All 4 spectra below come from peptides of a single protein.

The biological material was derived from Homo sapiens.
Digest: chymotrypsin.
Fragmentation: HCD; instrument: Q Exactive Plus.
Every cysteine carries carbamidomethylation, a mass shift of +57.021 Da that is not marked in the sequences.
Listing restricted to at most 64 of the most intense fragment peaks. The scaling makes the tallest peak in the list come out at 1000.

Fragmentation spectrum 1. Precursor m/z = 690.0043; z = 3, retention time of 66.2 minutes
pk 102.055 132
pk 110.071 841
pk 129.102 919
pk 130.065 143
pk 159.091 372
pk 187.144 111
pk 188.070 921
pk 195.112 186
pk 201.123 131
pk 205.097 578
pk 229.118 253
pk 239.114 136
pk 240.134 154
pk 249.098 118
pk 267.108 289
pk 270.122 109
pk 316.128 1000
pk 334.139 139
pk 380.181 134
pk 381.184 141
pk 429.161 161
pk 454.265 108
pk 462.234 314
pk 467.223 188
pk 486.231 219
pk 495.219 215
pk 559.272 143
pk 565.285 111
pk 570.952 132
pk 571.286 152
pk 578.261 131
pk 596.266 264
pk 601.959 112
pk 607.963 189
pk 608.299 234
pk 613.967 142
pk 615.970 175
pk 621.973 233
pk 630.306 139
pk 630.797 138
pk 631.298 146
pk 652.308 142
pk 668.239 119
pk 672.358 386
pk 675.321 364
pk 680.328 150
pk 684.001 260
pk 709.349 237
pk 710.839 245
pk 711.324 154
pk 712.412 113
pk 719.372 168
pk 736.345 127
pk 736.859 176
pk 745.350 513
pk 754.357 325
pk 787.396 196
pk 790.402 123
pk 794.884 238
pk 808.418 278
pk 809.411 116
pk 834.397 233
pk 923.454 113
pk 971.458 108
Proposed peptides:
1. LDEHTLVTTSHDASVKEW 99%
Annotated peaks:
mz,ion
102.06,E immonium
110.07,H immonium
159.09,W immonium
201.12,a2
205.10,y1
229.12,b2
239.11,HT internal
249.10,EH-H2O internal
267.11,EH internal
316.13,y2-H2O
334.14,y2
462.23,y3
467.22,a4
486.23,y8^2
495.22,b4
570.95,y15^3
571.29,y15^3+i
578.26,b5-H2O
596.27,b5
613.97,y16^3
630.80,y11^2
631.30,y11^2+i
652.31,y17^3
675.32,b12^2
680.33,y12^2
684.00,precursor-H2O^3
709.35,b6
710.84,b13^2
719.37,y6
745.35,b14-H2O^2
754.36,b14^2
787.40,y14^2
790.40,b7-H2O
794.88,b15-H2O^2
808.42,b7
834.40,y7
923.45,b17-H2O^2
971.46,y8

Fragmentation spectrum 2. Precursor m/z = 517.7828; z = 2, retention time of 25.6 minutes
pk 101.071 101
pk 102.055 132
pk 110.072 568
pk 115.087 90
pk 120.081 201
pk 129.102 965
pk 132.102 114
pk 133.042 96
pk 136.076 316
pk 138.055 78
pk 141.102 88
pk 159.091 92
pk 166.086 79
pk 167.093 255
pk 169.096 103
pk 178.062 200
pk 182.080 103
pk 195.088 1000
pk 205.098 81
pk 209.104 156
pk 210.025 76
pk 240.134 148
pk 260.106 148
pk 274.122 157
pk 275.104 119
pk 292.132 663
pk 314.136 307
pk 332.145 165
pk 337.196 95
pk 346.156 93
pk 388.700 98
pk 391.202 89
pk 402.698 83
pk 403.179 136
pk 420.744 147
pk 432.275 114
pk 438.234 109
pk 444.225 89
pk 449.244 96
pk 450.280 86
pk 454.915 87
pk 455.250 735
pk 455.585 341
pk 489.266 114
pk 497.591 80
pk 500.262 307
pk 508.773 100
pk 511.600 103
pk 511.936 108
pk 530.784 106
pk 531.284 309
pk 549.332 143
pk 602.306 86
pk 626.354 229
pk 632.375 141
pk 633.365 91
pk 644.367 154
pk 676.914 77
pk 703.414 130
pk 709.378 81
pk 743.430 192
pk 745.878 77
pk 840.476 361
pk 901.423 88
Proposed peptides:
1. GHHAKIVCL 99%
Annotated peaks:
mz,ion
110.07,H immonium
132.10,y1
133.04,C(cam) immonium
167.09,a2
195.09,b2
209.10,HA internal
260.11,VC internal
274.12,y2-H2O
292.13,y2
314.14,b3-H2O
332.15,b3
337.20,HAK internal
391.20,y3
403.18,b4
420.74,y7^2
450.28,HAKI internal
489.27,y8^2
508.77,precursor-H2O^2
531.28,b5
626.35,b6-H2O
632.38,y5
644.37,b6
703.41,y6
743.43,b7
840.48,y7

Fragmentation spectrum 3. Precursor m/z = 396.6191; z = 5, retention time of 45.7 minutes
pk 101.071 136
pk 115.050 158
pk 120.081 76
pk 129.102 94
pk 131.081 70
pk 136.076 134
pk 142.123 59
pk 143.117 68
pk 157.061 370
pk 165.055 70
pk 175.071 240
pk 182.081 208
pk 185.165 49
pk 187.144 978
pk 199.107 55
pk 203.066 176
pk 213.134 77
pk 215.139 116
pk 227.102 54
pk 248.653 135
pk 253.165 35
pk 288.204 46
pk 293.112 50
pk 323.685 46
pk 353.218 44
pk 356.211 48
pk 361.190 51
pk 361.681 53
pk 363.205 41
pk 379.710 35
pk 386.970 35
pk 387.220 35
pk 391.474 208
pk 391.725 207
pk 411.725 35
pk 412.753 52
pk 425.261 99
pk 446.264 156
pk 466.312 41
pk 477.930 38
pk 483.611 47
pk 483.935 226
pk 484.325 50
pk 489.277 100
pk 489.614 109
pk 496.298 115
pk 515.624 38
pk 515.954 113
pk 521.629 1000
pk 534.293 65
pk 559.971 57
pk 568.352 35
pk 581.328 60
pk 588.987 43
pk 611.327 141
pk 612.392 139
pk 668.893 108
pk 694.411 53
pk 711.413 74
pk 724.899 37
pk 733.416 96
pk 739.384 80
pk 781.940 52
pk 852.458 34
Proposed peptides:
1. TLSDPETRVKIQDAHRL 99%
Annotated peaks:
mz,ion
101.07,Q immonium
175.07,SD-CO internal
187.14,a2
199.11,PE-CO internal
203.07,SD internal
213.13,y3^2
215.14,b2
227.10,PE internal
248.65,y4^2
288.20,y2
361.19,y6-H2O^2
361.68,y6-NH3^2
425.26,y3
446.26,y11^3
489.28,y12^3
489.61,y12^3+i
496.30,y4
521.63,y13^3
559.97,y14^3
588.99,y15^3
611.33,y5
668.89,y11^2
711.41,PETRVK internal
724.90,y12-NH3^2
733.42,y12^2
739.38,y6
781.94,y13^2

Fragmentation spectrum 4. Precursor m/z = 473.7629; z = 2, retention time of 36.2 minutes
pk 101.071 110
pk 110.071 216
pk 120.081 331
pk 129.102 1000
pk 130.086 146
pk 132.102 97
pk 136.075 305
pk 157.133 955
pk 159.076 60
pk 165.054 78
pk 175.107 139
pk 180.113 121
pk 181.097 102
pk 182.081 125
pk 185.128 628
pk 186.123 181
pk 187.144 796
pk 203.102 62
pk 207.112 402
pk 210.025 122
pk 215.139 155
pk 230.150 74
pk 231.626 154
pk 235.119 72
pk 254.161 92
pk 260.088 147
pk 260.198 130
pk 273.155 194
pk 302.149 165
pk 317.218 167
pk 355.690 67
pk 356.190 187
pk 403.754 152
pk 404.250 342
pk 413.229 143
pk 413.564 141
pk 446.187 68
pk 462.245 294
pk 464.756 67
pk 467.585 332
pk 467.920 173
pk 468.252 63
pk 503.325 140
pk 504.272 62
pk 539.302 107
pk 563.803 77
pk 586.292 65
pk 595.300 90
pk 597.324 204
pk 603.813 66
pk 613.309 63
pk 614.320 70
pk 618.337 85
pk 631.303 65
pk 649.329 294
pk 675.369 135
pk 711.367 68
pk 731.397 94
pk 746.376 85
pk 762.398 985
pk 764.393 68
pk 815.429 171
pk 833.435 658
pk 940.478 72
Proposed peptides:
1. IASGDVSGKL 99%
Annotated peaks:
mz,ion
132.10,y1
157.13,a2
185.13,b2
260.09,SGD internal
260.20,y2
273.16,SGK internal
317.22,y3
404.25,y4
464.76,precursor-H2O^2
503.33,y5
675.37,y7
762.40,y8
815.43,b9
833.44,y9

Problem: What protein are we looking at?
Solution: WD repeat-containing protein 1 (WDR1, O75083).

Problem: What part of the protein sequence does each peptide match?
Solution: IASGDVSGKL (73-82), GHHAKIVCL (530-538), TLSDPETRVKIQDAHRL (560-576), LDEHTLVTTSHDASVKEW (585-602).

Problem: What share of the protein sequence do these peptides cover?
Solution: Residue count: 54 covered of 606 total (9%).